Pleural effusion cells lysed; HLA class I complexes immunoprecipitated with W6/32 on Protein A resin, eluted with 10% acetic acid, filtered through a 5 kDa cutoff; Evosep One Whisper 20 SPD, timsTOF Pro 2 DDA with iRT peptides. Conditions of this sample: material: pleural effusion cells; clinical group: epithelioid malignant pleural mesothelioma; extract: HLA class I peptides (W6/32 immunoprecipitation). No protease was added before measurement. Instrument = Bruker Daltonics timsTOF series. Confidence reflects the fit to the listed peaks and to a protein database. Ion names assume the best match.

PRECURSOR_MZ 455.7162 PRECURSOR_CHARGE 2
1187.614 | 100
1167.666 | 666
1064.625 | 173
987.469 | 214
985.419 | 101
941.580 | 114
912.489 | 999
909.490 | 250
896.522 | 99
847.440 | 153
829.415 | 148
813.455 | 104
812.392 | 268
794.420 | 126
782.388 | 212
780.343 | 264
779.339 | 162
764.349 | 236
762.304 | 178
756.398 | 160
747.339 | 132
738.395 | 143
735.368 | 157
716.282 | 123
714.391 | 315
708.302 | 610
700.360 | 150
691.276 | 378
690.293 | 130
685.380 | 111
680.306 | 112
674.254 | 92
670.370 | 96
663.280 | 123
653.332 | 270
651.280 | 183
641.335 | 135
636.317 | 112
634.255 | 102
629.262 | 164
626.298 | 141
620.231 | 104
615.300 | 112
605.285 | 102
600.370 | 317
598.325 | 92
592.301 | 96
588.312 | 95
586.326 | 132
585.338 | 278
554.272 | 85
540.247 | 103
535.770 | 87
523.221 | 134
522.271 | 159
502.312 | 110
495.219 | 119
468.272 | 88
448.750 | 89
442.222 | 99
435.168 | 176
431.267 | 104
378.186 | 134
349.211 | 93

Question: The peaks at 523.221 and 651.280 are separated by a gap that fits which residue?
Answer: Here the gap is 128.059, a match for glutamine (Q) with its residue mass of 128.059.

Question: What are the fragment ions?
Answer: 523.22 = b5 | 651.28 = b6 +Q | 708.30 = b7 +G | 779.34 = b8 +A | 634.26 = b6-NH3 | 690.29 = b7-H2O | 691.28 = b7-NH3 | 680.31 = a7

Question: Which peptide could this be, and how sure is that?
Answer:
1. QHEGAQGAL - 0.98